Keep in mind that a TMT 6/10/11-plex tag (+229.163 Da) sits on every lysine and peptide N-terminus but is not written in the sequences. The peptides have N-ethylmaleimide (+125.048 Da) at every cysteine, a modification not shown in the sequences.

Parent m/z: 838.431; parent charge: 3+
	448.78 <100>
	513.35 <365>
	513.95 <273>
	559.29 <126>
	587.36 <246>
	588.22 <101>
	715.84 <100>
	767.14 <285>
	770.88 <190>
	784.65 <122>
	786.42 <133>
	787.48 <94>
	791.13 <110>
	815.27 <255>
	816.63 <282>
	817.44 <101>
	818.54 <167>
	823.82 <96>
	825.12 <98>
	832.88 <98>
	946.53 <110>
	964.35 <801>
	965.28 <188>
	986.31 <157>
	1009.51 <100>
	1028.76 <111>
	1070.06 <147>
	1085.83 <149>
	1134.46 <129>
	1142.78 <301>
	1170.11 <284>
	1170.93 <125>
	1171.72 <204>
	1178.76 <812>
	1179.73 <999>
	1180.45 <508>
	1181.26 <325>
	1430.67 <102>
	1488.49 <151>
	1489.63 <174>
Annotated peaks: 448.78 y(3)^2 | 513.35 y(4)^2 | 559.29 a(3) | 587.36 b(3) | 588.22 b(3) iso1 | 784.65 y(8)^2 | 815.27 b(5) | 946.53 b(6) | 964.35 y(11)^2 | 1028.76 y(12)^2 | 1085.83 y(13)^2 | 1488.49 b(10) | 1489.63 b(10) iso1
Possible peptides:
1. NNEPMMYTYDEYKK [firm]
Mods: only the fixed ones
Calculated monoisotopic mass: 2512.2587 Da
Matched intensity: 30%
Backbone bonds with an ion: 7 of 13
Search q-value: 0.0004
Source protein: Collagen alpha-1(VIII) chain (Col8a1, Q00780)
Protein positions: 681-694
Organism: Mus musculus
Observed mass: 2512.271 Da
Order not shown by the fragments: P4-M5, Y7-D10, Y12-K14

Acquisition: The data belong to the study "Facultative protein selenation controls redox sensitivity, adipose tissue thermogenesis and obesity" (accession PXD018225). The sample derives from Mus musculus. The proteins had been digested by trypsin. Acquisition details: instrument LTQ Orbitrap Velos, fragmentation CID. Low-resolution MS/MS; allow 0.5 m/z on fragment masses.